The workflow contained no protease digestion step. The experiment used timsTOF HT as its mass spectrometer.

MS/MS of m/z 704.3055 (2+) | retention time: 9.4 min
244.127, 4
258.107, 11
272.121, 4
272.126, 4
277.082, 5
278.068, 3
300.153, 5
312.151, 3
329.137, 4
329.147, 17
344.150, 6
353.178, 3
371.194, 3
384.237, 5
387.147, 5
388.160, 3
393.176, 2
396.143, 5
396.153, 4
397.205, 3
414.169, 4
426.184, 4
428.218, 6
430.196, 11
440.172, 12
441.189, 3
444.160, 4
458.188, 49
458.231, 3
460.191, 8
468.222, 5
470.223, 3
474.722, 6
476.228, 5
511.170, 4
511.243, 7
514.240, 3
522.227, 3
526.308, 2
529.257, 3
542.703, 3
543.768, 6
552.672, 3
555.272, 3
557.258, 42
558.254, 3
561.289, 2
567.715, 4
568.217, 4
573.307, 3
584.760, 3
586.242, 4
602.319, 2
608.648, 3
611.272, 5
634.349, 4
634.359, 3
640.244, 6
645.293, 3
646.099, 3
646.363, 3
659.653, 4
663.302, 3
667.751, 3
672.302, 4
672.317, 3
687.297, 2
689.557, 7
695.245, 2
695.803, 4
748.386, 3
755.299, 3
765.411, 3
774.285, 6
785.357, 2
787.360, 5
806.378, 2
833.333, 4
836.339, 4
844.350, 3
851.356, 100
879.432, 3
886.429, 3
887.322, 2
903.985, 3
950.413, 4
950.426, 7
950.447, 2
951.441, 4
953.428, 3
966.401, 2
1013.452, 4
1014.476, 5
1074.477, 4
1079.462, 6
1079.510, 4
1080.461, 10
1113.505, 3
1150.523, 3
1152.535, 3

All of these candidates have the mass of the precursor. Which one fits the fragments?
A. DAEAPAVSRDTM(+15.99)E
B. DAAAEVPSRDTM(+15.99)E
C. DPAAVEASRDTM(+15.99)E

Candidate B: DAAAEVPSRDTM(+15.99)E. Number of matched b and y ions: 7 for A, 13 for B and 4 for C.

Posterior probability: 0.99
Peak labels: 258.107 -> b3; 272.126 -> internal AAE; 277.082 -> y2-H2O; 300.153 -> internal AEV; 329.147 -> b4; 371.194 -> internal AAEV; 396.143 -> y3; 397.205 -> internal AEVP; 426.184 -> y7++; 430.196 -> a5; 440.172 -> b5-H2O; 458.188 -> b5; 511.170 -> y4; 529.257 -> a6; 557.258 -> b6; 611.272 -> y11++; 672.302 -> p-CH4SO++; 695.803 -> p-NH3++; 787.360 -> y7-CH4SO; 833.333 -> y7-H2O; 851.356 -> y7; 879.432 -> b9-H2O; 886.429 -> y8-CH4SO; 950.426 -> y8; 1079.462 -> y9; 1113.505 -> b11; 1150.523 -> y10